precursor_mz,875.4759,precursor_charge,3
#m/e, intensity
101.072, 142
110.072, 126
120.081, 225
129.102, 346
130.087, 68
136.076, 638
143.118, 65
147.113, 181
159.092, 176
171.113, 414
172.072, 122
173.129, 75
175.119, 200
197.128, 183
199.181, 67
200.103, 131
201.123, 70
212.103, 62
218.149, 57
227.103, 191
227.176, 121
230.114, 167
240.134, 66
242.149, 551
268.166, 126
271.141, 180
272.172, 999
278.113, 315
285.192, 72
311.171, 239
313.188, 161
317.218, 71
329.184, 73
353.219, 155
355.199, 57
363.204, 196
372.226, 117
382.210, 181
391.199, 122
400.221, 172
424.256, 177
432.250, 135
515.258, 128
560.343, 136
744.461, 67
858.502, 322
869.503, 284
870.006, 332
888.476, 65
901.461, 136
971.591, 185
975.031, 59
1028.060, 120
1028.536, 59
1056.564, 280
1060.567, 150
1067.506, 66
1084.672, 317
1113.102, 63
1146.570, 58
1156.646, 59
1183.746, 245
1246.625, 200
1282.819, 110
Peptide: LGAASLGSDDPETQVVLINAIKDVAK
Confidence: very strong
PTMs: none
Molecular formula: C114H194N30O40
Theoretical neutral mass: 2623.4069 Da
Mass error: -0.4 ppm
Intensity explained: 52%
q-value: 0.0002
Protein's organism: Homo sapiens
Neutral mass: 2623.406 Da
Peak assignments:
101.072,imm. Q
129.102,y(1)-H2O
130.087,y(1)-NH3
143.118,a(2)
147.113,y(1)
171.113,b(2)
200.103,internal GAA
201.123,y(2)-NH3
212.103,internal AAS-H2O
218.149,y(2)
230.114,internal AAS
242.149,b(3)
285.192,a(4)
311.171,internal TQV-H2O
313.188,b(4)
317.218,y(3)
329.184,internal TQV
372.226,a(5)
382.210,b(5)-H2O
400.221,b(5)
432.250,y(4)
560.343,y(5)
744.461,y(7)
858.502,y(8)
869.503,y(16)++
870.006,y(16)++ M+1
971.591,y(9)
1028.060,y(19)++
1056.564,y(20)++
1084.672,y(10)
1113.102,y(21)++
1183.746,y(11)
1282.819,y(12)

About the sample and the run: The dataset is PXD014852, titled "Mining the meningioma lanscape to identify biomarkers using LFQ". organism=Homo sapiens. Conditions of this sample: material: brain tumor tissue; clinical group: meningioma. Proteolysis: trypsin. Spectra were acquired by HCD fragmentation; the instrument was Q Exactive.